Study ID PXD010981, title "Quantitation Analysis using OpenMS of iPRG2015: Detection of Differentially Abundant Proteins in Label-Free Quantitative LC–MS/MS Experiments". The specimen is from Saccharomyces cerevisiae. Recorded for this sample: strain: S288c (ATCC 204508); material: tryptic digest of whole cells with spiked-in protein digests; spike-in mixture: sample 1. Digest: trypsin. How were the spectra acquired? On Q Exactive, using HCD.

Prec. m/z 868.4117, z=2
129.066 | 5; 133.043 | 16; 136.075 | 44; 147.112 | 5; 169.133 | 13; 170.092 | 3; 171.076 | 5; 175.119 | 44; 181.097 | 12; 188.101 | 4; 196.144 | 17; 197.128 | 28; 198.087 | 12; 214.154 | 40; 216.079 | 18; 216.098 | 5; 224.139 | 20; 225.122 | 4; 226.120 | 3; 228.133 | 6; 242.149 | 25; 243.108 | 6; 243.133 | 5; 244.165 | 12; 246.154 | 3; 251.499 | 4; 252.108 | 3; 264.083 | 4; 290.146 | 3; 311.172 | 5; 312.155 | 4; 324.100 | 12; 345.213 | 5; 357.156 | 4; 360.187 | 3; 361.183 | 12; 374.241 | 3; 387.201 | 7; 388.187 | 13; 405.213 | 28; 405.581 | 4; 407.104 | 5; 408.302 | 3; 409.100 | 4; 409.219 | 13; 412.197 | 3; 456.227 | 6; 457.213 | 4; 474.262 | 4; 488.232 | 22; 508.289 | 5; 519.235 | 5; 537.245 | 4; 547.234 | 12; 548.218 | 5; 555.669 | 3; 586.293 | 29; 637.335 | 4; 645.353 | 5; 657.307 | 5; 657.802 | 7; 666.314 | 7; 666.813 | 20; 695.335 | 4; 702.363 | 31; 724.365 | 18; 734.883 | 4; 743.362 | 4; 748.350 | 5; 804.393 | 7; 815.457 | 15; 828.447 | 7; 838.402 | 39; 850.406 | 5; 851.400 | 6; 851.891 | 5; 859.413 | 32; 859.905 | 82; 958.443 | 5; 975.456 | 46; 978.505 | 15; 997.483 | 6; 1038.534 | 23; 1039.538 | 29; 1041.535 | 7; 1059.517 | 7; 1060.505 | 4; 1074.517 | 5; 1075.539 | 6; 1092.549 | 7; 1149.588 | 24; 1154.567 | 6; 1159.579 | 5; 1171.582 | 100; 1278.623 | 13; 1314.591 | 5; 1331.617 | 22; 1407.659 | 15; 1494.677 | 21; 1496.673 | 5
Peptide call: QLYC[Carbamidomethyl]PVHNSYLADR (prob. 0.99)
Chemical formula: C76H114N22O23S
Monoisotopic mass: 1734.8148 Da
Precursor error: -3.4 ppm
Intensity explained: 63%
Backbone bonds with an ion: 13 of 13
Fragment annotation:
- C(cam) immonium, 133.04
- Y immonium, 136.08
- int(PV-CO), 169.13
- y1, 175.12
- int(PV), 197.13
- a2, 214.15
- b2-H2O, 224.14
- b2-NH3, 225.12
- b2, 242.15
- int(HN), 252.11
- y2, 290.15
- int(YC[Carbamidomethyl]), 324.10
- int(C[Carbamidomethyl]PV), 357.16
- y3, 361.18
- b3-H2O, 387.20
- b3-NH3, 388.19
- b3, 405.21
- y4, 474.26
- y8 2+, 488.23
- b4-H2O, 547.23
- b4-NH3, 548.22
- y10 2+, 586.29
- y5, 637.34
- y11-H2O 2+, 657.31
- y11-NH3 2+, 657.80
- y11 2+, 666.31
- y6, 724.37
- b6-H2O, 743.36
- y13 2+, 804.39
- y7, 838.40
- p-H2O 2+, 859.41
- p-NH3 2+, 859.91
- y8-NH3, 958.44
- y8, 975.46
- y9, 1074.52
- y10-NH3, 1154.57
- y10, 1171.58
- y11-NH3, 1314.59
- y11, 1331.62
- y12, 1494.68